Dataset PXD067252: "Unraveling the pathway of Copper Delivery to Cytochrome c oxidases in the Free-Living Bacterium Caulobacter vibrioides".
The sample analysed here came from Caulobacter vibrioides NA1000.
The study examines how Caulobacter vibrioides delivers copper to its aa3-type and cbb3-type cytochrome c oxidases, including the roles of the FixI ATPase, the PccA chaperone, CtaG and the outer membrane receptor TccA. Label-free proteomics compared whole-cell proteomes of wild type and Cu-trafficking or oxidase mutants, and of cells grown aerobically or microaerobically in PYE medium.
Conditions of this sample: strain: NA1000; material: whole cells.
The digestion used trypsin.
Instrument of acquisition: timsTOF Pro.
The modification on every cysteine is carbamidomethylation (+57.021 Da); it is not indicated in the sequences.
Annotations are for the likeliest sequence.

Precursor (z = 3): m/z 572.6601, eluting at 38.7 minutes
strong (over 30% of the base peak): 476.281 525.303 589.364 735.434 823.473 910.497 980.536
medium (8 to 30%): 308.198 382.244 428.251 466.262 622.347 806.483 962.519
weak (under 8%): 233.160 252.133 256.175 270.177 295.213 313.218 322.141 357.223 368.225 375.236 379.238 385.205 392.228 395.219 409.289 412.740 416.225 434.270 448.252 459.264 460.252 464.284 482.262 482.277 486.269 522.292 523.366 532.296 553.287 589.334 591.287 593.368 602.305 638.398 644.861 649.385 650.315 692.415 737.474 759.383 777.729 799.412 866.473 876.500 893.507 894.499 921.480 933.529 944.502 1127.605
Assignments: 375.236 y3 +TVR | 476.281 y4 +T | 589.364 y5 +I | 823.473 y7 +SF | 910.497 y8 +S | 644.861 y12++ | 313.218 b3 +AKI | 428.251 b4 +D | 525.303 b5 +P | 622.347 b6 +P | 735.434 b7 +L | 368.225 b7++ | 806.483 b8 +A | 893.507 b9 +S | 980.536 b10 +S | 1127.605 b11 +F | 256.175 y2-H2O | 357.223 y3-H2O | 459.264 y4-NH3 | 295.213 b3-H2O | 876.500 b9-NH3 | 962.519 b10-H2O | 482.262 b10-NH3++ | 308.198 PPL internal | 322.141 SSF internal | 466.262 PPLAS internal
Peptide call: AKIDPPLASSFITTVR
ID confidence: 99%
Modified residues: none; Backbone bonds with an ion: 11 of 15; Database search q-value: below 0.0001; Taxon: Caulobacter vibrioides; Residues the ladder does not order: A1-I3, T14-R16